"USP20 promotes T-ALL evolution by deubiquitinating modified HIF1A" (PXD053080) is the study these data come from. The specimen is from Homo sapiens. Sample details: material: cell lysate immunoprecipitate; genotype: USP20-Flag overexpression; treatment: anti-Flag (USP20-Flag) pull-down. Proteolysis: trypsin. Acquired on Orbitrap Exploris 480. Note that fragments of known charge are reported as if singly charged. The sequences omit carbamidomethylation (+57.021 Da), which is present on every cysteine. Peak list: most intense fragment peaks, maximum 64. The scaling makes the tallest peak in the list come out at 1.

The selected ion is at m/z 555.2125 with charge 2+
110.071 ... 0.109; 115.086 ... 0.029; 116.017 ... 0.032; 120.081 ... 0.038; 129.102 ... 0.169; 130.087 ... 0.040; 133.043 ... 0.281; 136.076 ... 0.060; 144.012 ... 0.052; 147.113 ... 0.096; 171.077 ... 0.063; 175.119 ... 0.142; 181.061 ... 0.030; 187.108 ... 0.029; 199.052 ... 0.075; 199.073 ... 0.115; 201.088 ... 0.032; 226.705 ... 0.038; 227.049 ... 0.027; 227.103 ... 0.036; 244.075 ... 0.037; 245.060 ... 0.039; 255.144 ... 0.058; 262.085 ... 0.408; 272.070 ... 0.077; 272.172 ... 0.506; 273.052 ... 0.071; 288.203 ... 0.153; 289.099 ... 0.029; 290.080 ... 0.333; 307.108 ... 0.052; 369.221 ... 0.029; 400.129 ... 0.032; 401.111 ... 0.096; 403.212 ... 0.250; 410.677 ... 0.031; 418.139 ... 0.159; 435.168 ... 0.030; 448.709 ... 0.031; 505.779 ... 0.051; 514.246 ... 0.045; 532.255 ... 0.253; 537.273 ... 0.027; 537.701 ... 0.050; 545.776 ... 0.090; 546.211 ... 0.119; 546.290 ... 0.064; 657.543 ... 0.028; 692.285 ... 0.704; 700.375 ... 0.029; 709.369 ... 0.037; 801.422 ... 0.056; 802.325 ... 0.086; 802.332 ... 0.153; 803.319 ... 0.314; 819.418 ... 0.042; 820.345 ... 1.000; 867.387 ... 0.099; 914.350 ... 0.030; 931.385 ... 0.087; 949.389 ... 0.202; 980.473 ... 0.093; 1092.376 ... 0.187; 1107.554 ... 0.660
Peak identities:
m/z 133.043: a1
m/z 175.119: y1
m/z 255.144: y2-NH3
m/z 262.085: a2
m/z 272.070: b2-H2O
m/z 272.172: y2
m/z 289.099: QC internal
m/z 290.080: b2
m/z 400.129: b3-H2O
m/z 401.111: b3-NH3
m/z 403.212: y3
m/z 410.677: y6 2+
m/z 418.139: b3
m/z 514.246: y4-H2O
m/z 532.255: y4
m/z 546.211: parent-H2O 2+
m/z 692.285: y5
m/z 802.332: y6-H2O
m/z 803.319: y6-NH3
m/z 820.345: y6
m/z 931.385: y7-H2O
m/z 949.389: y7
Matches:
* CEQCEMPR [0.99]
Modified residues: only the fixed ones
Formula: C41H68N14O16S3
Calculated monoisotopic mass: 1108.4100 Da
Precursor error: +0.4 ppm
Cleavages seen: 7 of 7
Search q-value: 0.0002
Observed mass: 1108.410 Da